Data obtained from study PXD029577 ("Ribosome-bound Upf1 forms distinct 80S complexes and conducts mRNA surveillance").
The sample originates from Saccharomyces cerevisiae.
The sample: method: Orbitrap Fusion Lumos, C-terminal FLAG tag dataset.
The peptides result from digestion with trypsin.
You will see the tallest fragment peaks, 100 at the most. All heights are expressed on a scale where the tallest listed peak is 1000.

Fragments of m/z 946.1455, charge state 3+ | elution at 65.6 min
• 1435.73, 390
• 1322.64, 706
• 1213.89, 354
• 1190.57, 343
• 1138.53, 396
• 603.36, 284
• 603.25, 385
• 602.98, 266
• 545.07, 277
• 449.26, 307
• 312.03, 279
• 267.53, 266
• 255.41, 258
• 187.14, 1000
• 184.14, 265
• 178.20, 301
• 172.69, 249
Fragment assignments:
1138.53  y9
1322.64  y11
1435.73  y12
187.14  a2
Candidate sequences: {"TLNEDLTLTAESILAIDDTYNHFVK": 0.60}